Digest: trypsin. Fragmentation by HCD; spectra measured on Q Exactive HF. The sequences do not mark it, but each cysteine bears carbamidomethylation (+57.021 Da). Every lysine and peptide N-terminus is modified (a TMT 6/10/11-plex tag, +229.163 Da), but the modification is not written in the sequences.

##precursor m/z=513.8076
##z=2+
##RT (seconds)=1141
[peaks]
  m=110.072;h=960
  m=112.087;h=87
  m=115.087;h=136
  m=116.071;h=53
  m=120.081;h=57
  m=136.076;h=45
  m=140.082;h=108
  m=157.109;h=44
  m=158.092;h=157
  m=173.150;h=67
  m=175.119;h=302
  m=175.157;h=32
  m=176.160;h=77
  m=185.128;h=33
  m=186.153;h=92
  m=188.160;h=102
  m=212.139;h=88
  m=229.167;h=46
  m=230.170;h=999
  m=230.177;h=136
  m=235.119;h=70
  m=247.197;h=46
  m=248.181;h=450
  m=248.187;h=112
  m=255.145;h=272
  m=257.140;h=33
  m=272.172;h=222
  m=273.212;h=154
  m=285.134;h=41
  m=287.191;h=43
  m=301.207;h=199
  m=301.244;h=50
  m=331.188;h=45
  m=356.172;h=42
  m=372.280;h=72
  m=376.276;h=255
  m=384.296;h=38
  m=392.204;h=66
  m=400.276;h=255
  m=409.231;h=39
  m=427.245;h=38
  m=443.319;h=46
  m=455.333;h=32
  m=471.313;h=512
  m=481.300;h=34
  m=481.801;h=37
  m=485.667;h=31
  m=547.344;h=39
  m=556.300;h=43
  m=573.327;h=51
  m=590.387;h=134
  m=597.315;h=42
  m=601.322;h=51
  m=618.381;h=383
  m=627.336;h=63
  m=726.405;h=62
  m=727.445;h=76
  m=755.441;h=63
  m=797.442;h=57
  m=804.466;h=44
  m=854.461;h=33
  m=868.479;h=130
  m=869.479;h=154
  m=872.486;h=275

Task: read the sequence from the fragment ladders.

Precursor m/z 513.8076 at 2+ works out to 1025.601 Da neutral mass.

Starting from water plus a proton (19.018), the y series reads from the C-terminus:
y1 175.119: +156.101 = R
y2 272.172: +97.053 = P
y3 409.231: +137.059 = H
y4 556.300: +147.069 = F
y5 627.336: +71.036 = A
y6 726.405: +99.069 = V
Last y ion to MH+: 300.20 = A with the terminal +229.16

b series, reading in from the N-terminus, initial value a proton (1.007):
b1 301.207: +300.200 = A with the terminal +229.16
b2 400.276: +99.069 = V
b3 471.313: +71.037 = A
b4 618.381: +147.068 = F
b5 755.441: +137.060 = H
Step from the final b ion to the whole peptide (MH+ - H2O): 253.16 = perhaps P + R (order unknown)

Peptide match AVAFHPR; calc. mass 1025.597 Da.

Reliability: 0.99
Ion assignments: 110.072 (H immonium), 112.087 (R-NH3 immonium), 120.081 (F immonium), 157.109 (y1-H2O), 158.092 (y1-NH3), 175.119 (y1), 230.170 (intact tag), 235.119 (internal HP), 255.145 (y2-NH3), 257.140 (internal FH-CO), 272.172 (y2), 273.212 (a1), 285.134 (internal FH), 301.207 (b1), 356.172 (internal AFH), 372.280 (a2), 392.204 (y3-NH3), 400.276 (b2), 409.231 (y3), 443.319 (a3), 471.313 (b3), 556.300 (y4), 590.387 (a4), 618.381 (b4), 627.336 (y5), 726.405 (y6), 727.445 (a5), 755.441 (b5)